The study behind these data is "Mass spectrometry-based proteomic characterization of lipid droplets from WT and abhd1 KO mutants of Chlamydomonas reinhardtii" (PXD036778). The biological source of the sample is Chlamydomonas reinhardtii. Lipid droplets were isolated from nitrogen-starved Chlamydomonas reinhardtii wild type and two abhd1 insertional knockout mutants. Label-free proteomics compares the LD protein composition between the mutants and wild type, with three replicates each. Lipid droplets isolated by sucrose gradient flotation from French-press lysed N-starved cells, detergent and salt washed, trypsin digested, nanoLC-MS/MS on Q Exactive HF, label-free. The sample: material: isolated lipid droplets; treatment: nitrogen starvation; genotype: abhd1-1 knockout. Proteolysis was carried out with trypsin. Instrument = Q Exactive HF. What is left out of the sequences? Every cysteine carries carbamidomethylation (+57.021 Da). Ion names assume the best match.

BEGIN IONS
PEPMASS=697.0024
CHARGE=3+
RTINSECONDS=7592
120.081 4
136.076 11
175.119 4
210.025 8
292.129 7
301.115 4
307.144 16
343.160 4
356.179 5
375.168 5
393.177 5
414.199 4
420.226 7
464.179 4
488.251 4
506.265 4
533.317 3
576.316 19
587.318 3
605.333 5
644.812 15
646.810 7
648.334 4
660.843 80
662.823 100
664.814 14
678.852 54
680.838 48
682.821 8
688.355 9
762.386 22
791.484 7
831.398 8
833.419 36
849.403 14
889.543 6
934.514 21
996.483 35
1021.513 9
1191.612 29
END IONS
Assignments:
mz,ion
307.144,y2
420.226,y3
533.317,y4
648.334,y5
762.386,y6
833.419,y7
996.483,y8
292.129,b2
393.177,b3
506.265,b4
605.333,b5
849.403,b7
375.168,b3-H2O
488.251,b4-H2O
587.318,b5-H2O
831.398,b7-H2O
301.115,internal-AND
343.160,internal-NDL
414.199,internal-ANDL
464.179,internal-YAND
120.081,Imm-F
136.076,Imm-Y
ID: YQTLVEDPFYANDLICK - confident, 99%
PTMs: only the fixed ones; Formula: C95H141N21O30S; Calculated monoisotopic mass: 2087.9874 Da; Error: -1.0 ppm; Bonds covered: 12 of 16; Stretches of unproven order: Y1-Q2, E6-D7, P8-F9, C16-K17